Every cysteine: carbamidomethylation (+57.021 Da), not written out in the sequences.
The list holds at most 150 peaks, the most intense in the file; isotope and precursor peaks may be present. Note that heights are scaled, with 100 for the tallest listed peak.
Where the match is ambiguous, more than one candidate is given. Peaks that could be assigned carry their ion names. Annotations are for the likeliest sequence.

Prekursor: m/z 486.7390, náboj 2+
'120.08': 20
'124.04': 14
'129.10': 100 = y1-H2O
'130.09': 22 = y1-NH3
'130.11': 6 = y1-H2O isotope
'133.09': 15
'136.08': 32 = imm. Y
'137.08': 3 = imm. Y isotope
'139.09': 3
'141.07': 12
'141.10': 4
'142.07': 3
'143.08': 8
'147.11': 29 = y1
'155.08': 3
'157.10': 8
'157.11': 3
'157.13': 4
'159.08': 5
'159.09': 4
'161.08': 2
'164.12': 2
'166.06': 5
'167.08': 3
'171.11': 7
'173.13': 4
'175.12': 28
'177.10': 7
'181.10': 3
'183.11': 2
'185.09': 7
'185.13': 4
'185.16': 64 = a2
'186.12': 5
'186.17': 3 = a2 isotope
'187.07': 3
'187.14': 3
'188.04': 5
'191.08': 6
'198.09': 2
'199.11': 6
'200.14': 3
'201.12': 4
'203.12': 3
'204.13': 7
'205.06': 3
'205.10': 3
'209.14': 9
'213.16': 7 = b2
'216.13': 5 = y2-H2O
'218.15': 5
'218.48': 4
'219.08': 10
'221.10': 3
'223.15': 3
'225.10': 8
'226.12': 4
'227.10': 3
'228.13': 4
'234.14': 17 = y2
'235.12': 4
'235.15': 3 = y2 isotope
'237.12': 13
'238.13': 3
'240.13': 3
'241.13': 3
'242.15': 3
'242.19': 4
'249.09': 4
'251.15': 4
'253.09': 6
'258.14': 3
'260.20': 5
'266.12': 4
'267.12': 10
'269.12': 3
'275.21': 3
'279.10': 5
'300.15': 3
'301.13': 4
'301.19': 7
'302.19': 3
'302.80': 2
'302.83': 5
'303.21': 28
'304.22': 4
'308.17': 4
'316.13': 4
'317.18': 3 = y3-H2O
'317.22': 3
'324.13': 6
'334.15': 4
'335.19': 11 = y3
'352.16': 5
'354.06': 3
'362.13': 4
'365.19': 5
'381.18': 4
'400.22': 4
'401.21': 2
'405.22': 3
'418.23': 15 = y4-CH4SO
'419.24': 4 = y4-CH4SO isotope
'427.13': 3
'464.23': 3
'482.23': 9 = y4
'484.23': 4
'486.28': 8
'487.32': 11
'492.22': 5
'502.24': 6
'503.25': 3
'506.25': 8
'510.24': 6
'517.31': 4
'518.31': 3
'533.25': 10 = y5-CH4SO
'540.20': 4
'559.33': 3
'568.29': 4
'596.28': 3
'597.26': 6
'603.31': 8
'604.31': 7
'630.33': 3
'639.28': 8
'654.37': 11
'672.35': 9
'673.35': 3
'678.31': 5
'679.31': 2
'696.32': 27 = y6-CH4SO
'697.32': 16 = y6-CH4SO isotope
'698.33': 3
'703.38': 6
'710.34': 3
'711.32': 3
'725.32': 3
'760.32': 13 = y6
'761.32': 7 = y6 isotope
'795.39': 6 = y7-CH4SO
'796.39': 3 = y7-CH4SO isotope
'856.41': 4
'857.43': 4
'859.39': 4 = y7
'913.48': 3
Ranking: {"IVYDM[Oxidation]TSK": "very high"}
Mods: oxidation on M5; Chemical formula: C42H69N9O15S; Backbone bonds with an ion: 6 of 7; Taxon: Proteus mirabilis; Neutral mass: 971.463 Da; Order not shown by the fragments: Y3-D4
Apparently also in the isolation window: REFYEKPTTER/3 at m/z 485.91, with 175.12 = y1 | 506.25 = y4 | 596.28 = b4 | 603.31 = y5 | 725.32 = b5

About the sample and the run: The study covers Candida albicans and Proteus mirabilis HI4320. Cleavage enzyme: trypsin. MS instrument: Q Exactive HF.